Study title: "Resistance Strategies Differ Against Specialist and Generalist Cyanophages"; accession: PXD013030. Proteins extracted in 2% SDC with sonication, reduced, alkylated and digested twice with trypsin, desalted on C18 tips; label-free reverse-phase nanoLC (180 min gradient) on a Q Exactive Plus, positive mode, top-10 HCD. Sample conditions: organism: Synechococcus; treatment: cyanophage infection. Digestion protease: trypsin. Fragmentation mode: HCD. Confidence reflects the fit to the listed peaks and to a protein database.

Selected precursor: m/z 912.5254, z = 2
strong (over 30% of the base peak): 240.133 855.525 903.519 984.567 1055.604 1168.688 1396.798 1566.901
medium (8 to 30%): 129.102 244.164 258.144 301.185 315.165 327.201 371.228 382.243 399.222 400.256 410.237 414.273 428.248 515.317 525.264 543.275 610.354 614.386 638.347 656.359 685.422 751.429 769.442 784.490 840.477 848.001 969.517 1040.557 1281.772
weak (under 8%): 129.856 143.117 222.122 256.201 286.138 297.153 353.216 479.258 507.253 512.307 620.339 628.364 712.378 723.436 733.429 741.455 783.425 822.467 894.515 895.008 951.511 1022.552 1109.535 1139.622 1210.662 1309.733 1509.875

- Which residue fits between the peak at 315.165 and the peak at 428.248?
  The interval measures 113.083 and matches leucine or isoleucine (L/I), residue mass 113.084.

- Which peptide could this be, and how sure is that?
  {"EKGIDILAEAVAVTLGPK": "almost certain"}

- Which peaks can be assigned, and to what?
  [(129.10, "y1-H2O"), (240.13, "b2-H2O"), (244.16, "y2"), (258.14, "b2"), (286.14, "GID internal"), (297.15, "b3-H2O"), (301.19, "y3"), (315.17, "b3"), (371.23, "VAVT internal"), (399.22, "GIDI internal"), (400.26, "a4"), (410.24, "b4-H2O"), (414.27, "y4"), (428.25, "b4"), (515.32, "y5"), (525.26, "b5-H2O"), (543.28, "b5"), (614.39, "y6"), (628.36, "a6"), (638.35, "b6-H2O"), (656.36, "b6"), (685.42, "y7"), (751.43, "b7-H2O"), (769.44, "b7"), (784.49, "y8"), (822.47, "b8-H2O"), (840.48, "b8"), (848.00, "y17++"), (855.53, "y9"), (903.52, "precursor-H2O++"), (951.51, "b9-H2O"), (969.52, "b9"), (984.57, "y10"), (1022.55, "b10-H2O"), (1040.56, "b10"), (1055.60, "y11"), (1139.62, "b11"), (1168.69, "y12"), (1210.66, "b12"), (1281.77, "y13"), (1309.73, "b13"), (1396.80, "y14"), (1509.88, "y15"), (1566.90, "y16")]

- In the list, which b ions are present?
  b2, b3, b4, b5, b6, b7, b8, b9, b10, b11, b12 and b13.